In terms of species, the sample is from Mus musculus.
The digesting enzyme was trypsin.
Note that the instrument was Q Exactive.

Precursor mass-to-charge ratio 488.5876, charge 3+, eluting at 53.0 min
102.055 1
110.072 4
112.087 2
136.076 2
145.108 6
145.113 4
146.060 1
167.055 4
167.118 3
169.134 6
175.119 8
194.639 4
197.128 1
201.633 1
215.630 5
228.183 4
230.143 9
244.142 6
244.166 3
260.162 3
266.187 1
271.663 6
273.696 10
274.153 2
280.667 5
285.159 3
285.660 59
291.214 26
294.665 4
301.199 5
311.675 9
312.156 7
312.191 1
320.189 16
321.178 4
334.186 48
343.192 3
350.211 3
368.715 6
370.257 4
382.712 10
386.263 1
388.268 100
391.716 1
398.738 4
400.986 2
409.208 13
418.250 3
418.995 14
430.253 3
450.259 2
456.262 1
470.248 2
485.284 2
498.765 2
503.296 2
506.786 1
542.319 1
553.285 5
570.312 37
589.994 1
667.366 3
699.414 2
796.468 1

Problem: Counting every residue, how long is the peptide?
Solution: Peptide length = 10 residues.

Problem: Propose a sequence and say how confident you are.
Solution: [iTRAQ4plex]-ERGT[Phospho]PPVDPK[iTRAQ4plex] (99%)

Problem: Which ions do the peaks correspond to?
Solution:
102.055  immonium E
112.087  immonium R-NH3
145.108  whole tag
169.134  internal PV-CO
194.639  y2++
197.128  internal PV
215.630  b2++
244.142  b3++
274.153  b1
285.660  b4-H3PO4++
291.214  y1
312.156  internal PVD
334.186  b5-H3PO4++
350.211  y5++
370.257  y2-H2O
382.712  b6-H3PO4++
388.268  y2
398.738  y6++
409.208  internal PPVD
430.253  b2
470.248  b3-NH3
485.284  y3-H2O
503.296  y3
570.312  b4-H3PO4
667.366  b5-H3PO4
699.414  y5
796.468  y6

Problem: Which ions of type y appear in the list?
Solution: y1, y2, y3, y5 and y6.